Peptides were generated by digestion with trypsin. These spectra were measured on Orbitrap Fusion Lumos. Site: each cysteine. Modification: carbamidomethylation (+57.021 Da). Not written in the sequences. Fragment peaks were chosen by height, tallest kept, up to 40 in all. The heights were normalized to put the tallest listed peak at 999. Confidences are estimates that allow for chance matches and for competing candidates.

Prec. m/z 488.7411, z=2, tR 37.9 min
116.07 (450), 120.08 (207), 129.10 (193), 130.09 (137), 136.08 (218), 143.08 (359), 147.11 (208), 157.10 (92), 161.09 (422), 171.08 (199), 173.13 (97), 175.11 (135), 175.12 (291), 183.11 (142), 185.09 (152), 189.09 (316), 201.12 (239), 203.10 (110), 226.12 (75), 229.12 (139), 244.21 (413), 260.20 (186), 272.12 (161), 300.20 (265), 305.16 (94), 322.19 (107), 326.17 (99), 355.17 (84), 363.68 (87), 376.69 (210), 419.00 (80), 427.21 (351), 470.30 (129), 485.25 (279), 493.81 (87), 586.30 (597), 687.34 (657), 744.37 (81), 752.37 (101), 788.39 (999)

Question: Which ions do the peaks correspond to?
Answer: 175.12 -> y1 +R | 322.19 -> y2 +F | 485.25 -> y3 +Y | 586.30 -> y4 +T | 687.34 -> y5 +T | 788.39 -> y6 +T | 189.09 -> b2 +ST | 305.16 -> y2-NH3 | 171.08 -> b2-H2O | 272.12 -> b3-H2O | 161.09 -> a2 | 175.11 -> int TT-CO | 185.09 -> int TT-H2O | 203.10 -> int TT | 120.08 -> F immonium | 136.08 -> Y immonium

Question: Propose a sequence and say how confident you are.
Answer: {"STTTTYFR": 0.99}